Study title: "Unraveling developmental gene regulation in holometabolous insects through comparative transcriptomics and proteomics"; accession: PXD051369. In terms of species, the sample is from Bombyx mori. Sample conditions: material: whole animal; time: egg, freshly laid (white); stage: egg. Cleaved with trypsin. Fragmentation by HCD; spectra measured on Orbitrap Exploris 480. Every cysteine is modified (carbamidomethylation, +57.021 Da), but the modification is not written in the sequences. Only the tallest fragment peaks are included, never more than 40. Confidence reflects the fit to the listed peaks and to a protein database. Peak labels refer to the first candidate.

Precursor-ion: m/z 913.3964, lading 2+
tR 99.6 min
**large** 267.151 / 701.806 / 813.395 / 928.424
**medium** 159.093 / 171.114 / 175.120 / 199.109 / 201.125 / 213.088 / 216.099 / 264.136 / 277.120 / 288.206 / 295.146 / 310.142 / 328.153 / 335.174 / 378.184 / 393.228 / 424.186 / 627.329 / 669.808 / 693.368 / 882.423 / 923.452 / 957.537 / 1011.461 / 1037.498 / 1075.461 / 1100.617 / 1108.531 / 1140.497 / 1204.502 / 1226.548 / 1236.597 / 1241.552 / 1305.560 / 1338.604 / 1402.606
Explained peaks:
171.114  internal PT-CO
175.120  y1
199.109  internal PT
267.151  a2
277.120  internal FE
295.146  b2
310.142  internal EPT-H2O
328.153  internal EPT
393.228  y3
424.186  b3
627.329  y5
669.808  y12-CH4SO^2
701.806  y12^2
813.395  y7
928.424  y8
1011.461  y9-CH4SO
1075.461  y9
1140.497  y10-CH4SO
1204.502  y10
1241.552  y11-CH4SO
1305.560  y11
1338.604  y12-CH4SO
1402.606  y12
Rank 1: FFEPTEM[+15.9949]N[+0.9840]GESFFAR (prob. 99%)
Elemental formula: C83H112N18O27S | Error: +6.4 ppm | Matched intensity: 73% | Taxon: Bombyx mori | Neutral mass: 1824.778 Da | Residues the ladder does not order: G9-E10, S11-F12, F13-A14